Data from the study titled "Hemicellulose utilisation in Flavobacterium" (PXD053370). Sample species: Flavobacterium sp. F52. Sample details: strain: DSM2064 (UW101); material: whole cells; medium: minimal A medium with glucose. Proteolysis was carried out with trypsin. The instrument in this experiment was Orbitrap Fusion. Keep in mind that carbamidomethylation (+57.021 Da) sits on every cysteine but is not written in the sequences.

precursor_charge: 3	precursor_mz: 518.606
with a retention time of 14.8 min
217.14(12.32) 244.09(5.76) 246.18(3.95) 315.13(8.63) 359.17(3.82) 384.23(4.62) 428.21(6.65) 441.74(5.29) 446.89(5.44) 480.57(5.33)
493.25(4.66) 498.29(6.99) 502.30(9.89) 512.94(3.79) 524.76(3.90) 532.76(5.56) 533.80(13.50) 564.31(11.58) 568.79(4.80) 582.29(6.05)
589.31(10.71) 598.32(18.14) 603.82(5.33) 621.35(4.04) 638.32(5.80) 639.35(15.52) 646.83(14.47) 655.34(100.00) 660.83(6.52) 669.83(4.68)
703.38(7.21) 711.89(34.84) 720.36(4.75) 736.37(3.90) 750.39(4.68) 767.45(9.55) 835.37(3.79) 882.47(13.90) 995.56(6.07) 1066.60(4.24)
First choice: MINEALDKHNAAVK
Probability: 99%
Mods: none
Elemental formula: C66H112N20O21S
Calculated mass: 1552.8032 Da
Precursor neutral mass: 1552.796 Da
Order not shown by the fragments: N10-A12, V13-K14
Fragment matches:
217.14(12.32)(a2) 244.09(5.76)(NE internal) 246.18(3.95)(y2) 315.13(8.63)(NEA internal) 359.17(3.82)(b3) 384.23(4.62)(y7²⁺) 428.21(6.65)(INEA internal) 441.74(5.29)(y8²⁺) 446.89(5.44)(?) 480.57(5.33)(?)
493.25(4.66)(?) 498.29(6.99)(y9²⁺) 502.30(9.89)(y5) 512.94(3.79)(?) 524.76(3.90)(?) 532.76(5.56)(?) 533.80(13.50)(y10²⁺) 564.31(11.58)(?) 568.79(4.80)(?) 582.29(6.05)(?)
589.31(10.71)(y11-H2O²⁺) 598.32(18.14)(y11²⁺) 603.82(5.33)(?) 621.35(4.04)(?) 638.32(5.80)(?) 639.35(15.52)(y6) 646.83(14.47)(y12-NH3²⁺) 655.34(100.00)(y12²⁺) 660.83(6.52)(?) 669.83(4.68)(?)
703.38(7.21)(y13-NH3²⁺) 711.89(34.84)(y13²⁺) 720.36(4.75)(?) 736.37(3.90)(?) 750.39(4.68)(?) 767.45(9.55)(y7) 835.37(3.79)(?) 882.47(13.90)(y8) 995.56(6.07)(y9) 1066.60(4.24)(y10)